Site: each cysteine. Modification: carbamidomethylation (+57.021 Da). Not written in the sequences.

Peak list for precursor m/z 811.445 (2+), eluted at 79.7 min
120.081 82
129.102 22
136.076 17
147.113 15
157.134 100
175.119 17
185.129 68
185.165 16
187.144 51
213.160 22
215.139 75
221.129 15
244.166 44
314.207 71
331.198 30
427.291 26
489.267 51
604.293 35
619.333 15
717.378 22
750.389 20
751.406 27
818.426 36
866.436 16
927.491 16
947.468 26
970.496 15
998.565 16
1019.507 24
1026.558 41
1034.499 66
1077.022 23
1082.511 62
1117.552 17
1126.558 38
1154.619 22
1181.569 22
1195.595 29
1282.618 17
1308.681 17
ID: TIVLISEDGSFLTAR, 99%
Modified residues: none
Formula: C72H120N18O24
Explained intensity: 35%
Cleavages seen: 7 of 14
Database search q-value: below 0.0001
Source protein: Uncharacterized protein (Esi_0059_0139, D8LQB5)
Location: 44-58
Taxon: Ectocarpus siliculosus
Order taken from the database: T1-I2, S6-E7, G9-A14
Interpreted peaks:
imm(F) 120.081
b2 215.139
b3 314.207
y10 1082.511
a2 187.144
y11 1195.595
y7 751.406
b4 427.291
y12 1308.681
y1 175.119
y8 866.436

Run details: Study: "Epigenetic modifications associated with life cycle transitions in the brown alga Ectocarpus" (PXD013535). Taxonomy: Ectocarpus siliculosus. Digestion was done with trypsin. Mass spectrometer Q Exactive HF-X, fragmentation HCD.